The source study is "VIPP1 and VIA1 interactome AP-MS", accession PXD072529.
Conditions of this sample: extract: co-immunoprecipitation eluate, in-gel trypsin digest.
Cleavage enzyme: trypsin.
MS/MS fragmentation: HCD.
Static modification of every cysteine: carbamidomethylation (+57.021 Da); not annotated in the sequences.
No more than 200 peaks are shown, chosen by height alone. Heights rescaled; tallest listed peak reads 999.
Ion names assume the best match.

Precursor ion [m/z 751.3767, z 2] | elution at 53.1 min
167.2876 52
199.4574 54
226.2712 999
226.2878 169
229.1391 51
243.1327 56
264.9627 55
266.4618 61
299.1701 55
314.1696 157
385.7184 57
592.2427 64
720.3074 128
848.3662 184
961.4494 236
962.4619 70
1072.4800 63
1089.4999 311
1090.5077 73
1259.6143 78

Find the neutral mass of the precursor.
1500.739 Da, i.e. (m/z − 1.00728) × 2.

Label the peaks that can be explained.
b2+ 243.1327, int. AVQ 299.1701, b3+ 314.1696, y4+ 592.2427, y5+ 720.3074, y6+ 848.3662, y7+ 961.4494, y8-NH3+ 1072.4800, y8+ 1089.4999, y8+ 13C 1090.5077, y10+ 1259.6143

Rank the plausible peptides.
1) ELAVQIQQECQR (99%)

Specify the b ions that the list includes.
b2 and b3.

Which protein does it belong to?
RNA helicase (CHLRE_01g028200v5, A0A2K3E6J3, Chlamydomonas reinhardtii), residues 138 to 149.

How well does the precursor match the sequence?
Error +2.2 ppm vs. calculated m/z 751.3750.

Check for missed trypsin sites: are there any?
Zero missed sites.